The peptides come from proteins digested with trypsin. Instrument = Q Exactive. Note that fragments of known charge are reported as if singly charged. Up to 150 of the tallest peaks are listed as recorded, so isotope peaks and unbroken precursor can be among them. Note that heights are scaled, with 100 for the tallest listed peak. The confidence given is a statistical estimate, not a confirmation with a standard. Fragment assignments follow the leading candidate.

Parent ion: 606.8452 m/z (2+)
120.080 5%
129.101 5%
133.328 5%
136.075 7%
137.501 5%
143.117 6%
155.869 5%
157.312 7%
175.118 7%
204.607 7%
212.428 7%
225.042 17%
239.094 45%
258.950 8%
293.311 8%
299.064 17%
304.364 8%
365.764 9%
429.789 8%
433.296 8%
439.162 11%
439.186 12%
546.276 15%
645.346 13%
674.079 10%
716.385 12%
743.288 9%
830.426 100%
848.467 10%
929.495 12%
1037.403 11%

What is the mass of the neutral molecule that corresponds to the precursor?
By the relation M = (m/z − 1.00728) × 2, M is 1211.676 Da.

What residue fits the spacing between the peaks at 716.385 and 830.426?
A gap of 114.041 fits asparagine (N), residue mass 114.043.

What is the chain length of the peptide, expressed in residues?
The peptide is 11 residues long.

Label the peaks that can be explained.
143.117 a2
175.118 y1
546.276 y4
645.346 y5
716.385 y6
830.426 y7
929.495 y8

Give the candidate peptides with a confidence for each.
GLLVNAVAWNR
Assignment confidence: firm

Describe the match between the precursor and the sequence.
Since the calculated m/z is 606.8460, the error works out to -1.4 ppm.

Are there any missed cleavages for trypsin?
No, none.